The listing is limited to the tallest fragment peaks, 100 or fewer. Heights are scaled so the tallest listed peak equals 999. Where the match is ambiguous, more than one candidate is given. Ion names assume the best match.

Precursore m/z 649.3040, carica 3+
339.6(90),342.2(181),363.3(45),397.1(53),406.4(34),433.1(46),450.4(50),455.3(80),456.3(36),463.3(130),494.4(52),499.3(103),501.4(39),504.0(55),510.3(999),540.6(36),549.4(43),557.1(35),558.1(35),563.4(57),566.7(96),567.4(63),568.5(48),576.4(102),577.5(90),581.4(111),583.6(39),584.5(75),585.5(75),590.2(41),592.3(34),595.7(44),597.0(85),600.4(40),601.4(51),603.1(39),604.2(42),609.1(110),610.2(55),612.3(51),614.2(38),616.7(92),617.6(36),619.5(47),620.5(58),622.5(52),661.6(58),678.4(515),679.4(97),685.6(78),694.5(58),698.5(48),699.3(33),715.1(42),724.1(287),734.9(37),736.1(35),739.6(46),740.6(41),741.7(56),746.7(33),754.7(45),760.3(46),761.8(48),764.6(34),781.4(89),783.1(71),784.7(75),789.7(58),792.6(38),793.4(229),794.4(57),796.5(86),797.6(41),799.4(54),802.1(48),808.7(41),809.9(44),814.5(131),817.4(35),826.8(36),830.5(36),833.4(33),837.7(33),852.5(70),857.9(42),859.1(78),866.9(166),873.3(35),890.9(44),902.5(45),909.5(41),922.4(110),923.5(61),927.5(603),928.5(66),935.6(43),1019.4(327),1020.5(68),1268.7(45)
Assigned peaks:
  510.3 y9²⁺
  927.5 b9
  678.4 y6
  1019.4 y9
  793.4 y7
  814.5 b8
  581.4 y5
  922.4 y8
  679.4 y6 isotope
  566.7 y10²⁺
  796.5 b8-H2O
  455.3 b5
  1020.5 y9 isotope
  928.5 b9 isotope
  923.5 y8 isotope
  794.4 y7 isotope
  857.9 b16²⁺
  797.6 b8-H2O isotope
Putative IDs: {"TKGPAETELPEDPSMMGR": 0.99}
Modified residues: none | Molecular formula: C80H132N22O30S2 | Monoisotopic mass: 1944.8921 Da | Error: -1.0 ppm | Matched intensity: 44% | Backbone bonds with an ion: 8 of 17 | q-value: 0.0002 | Measured neutral mass: 1944.890 Da

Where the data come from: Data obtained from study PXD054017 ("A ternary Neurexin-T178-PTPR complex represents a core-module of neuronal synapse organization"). Organisms in this study: Mus musculus and Rattus norvegicus. The sample: material: brain membrane fraction; treatment: affinity purification with anti-NRX3; method: Orbitrap Elite, CID top10. The proteins had been digested by trypsin. Expect fragment mass errors of up to 0.5 m/z.